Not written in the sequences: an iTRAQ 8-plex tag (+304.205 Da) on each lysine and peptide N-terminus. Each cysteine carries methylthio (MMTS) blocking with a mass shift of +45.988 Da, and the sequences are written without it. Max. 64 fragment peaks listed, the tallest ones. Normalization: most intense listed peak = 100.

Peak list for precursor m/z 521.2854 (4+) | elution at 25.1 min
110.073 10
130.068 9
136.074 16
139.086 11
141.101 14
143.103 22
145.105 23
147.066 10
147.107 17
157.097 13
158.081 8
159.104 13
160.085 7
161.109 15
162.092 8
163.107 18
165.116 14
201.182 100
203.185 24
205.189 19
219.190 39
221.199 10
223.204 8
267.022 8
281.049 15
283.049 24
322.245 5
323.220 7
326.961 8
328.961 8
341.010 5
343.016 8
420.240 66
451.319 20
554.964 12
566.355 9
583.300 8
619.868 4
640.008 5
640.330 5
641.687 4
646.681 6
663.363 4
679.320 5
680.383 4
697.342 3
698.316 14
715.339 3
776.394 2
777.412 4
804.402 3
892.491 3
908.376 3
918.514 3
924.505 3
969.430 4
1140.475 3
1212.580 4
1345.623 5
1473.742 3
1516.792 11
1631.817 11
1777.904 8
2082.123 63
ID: DYDRDKDDK - fairly high
Modified residues: only the fixed ones
Elemental formula: C68[13C]21H144N23[15N]3O30
Mass error: -1.5 ppm
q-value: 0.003
Protein: Reticulocalbin-1 (RCN1, Q15293)
Location: 126-134
Organism: Homo sapiens
Measured neutral mass: 2081.112 Da
Peak assignments:
451.319: y1
566.355: y2
554.964: y8(3+)
420.240: b1
583.300: b2
698.316: b3
1516.792: b7
1631.817: b8
663.363: y3-18
2082.123: p
136.074: immonium Y

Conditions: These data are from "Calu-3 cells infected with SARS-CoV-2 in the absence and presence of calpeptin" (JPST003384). The sample was taken from Homo sapiens. Peptides were generated by digestion with trypsin. Spectra from TripleTOF 5600.